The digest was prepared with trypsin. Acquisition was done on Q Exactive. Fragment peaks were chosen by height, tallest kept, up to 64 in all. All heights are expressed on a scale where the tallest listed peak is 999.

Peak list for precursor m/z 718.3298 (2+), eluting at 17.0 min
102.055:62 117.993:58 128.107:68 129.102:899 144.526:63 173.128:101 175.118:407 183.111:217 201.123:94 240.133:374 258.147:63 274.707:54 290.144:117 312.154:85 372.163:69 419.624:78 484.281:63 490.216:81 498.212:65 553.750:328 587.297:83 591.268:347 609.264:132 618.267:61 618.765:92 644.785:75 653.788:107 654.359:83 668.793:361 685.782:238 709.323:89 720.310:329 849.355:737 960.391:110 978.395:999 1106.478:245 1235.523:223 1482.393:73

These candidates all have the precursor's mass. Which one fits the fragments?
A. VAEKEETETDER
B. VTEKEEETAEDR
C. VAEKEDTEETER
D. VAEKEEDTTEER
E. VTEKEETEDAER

B; VTEKEEETAEDR. Ion types: b and y; matched: 2 for A, 14 for B, 2 for C, 2 for D and 12 for E.

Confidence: almost certain
Peak identities: 102.055 is E immonium | 173.128 is a_2 | 175.118 is y_1 | 183.111 is b_2-H2O | 201.123 is b_2 | 290.144 is y_2 | 312.154 is b_3-H2O | 490.216 is y_4 | 553.750 is y_9²⁺ | 587.297 is b_5 | 591.268 is y_5 | 609.264 is y_10-H2O²⁺ | 618.267 is y_10²⁺ | 618.765 is y_10²⁺ iso1 | 668.793 is y_11²⁺ | 709.323 is precursor-H2O²⁺ | 720.310 is y_6 | 849.355 is y_7 | 960.391 is y_8-H2O | 978.395 is y_8 | 1106.478 is y_9 | 1235.523 is y_10